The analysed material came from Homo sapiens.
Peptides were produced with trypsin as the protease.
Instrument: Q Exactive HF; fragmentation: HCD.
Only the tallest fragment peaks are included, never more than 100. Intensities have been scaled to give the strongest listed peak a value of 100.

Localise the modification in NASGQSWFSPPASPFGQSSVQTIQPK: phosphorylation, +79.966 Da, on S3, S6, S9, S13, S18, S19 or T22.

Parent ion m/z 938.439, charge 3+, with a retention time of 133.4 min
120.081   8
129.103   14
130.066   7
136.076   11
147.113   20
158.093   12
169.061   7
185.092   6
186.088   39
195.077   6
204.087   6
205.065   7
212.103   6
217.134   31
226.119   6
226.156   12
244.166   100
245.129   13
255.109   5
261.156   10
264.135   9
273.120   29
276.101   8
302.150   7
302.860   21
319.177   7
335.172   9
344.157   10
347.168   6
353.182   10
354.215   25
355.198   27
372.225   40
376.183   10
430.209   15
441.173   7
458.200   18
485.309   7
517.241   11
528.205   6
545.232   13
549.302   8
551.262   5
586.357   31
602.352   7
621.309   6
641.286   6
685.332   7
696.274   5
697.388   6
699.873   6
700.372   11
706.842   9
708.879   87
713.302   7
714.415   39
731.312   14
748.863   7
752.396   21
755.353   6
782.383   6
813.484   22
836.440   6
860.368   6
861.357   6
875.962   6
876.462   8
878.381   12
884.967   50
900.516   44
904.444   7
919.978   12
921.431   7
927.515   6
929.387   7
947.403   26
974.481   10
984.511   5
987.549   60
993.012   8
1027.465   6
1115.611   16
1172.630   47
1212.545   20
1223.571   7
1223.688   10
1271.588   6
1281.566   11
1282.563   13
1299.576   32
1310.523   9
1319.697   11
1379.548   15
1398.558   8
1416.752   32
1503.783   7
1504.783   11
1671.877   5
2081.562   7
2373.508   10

It sits on S9: NASGQSWFS[Phospho]PPASPFGQSSVQTIQPK. With the modification on S9 there is a fit to b6 at 545.232, b7 at 731.312 and b8 at 878.381; with it on S6 there is not. The ions y14^2+ at 752.396, y17^2+ at 884.967 and b12 at 1310.523 fit S9 and not S13. b3 at 273.120, b5 at 458.200 and b7 at 731.312 can be explained by S9 but not by S3.

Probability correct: 0.99
Peak assignments:
- imm(F), 120.081
- y1-18, 129.103
- y1, 147.113
- a2, 158.093
- b2-17, 169.061
- internal SP, 185.092
- b2, 186.088
- internal PF-28, 217.134
- internal QP, 226.119
- y2-18, 226.156
- y2, 244.166
- internal PF, 245.129
- b3-18, 255.109
- b3, 273.120
- internal PFG, 302.150
- internal ASGQ, 344.157
- internal PPAS, 353.182
- y3-18, 354.215
- y3-17, 355.198
- y3, 372.225
- internal PFGQ, 430.209
- b5-17, 441.173
- b5, 458.200
- y4, 485.309
- a6, 517.241
- b6-17, 528.205
- b6, 545.232
- y10-18^2+, 549.302
- y5, 586.357
- y6-17, 697.388
- y13-18^2+, 699.873
- y13-17^2+, 700.372
- y13^2+, 708.879
- b7-18, 713.302
- y6, 714.415
- b7, 731.312
- y14^2+, 752.396
- y7, 813.484
- y16^2+, 836.440
- b8-18, 860.368
- b8-17, 861.357
- y17-18^2+, 875.962
- y17-18^2+ iso1, 876.462
- b8, 878.381
- y17^2+, 884.967
- y8, 900.516
- b9-98, 947.403
- y9, 987.549
- y19-98^2+, 993.012
- y10, 1115.611
- y11, 1172.630
- b12-98, 1212.545
- b13-98, 1299.576
- b12, 1310.523
- y12, 1319.697
- b13-18, 1379.548
- y13, 1416.752
- y14, 1503.783
- y14 iso1, 1504.783
- y16, 1671.877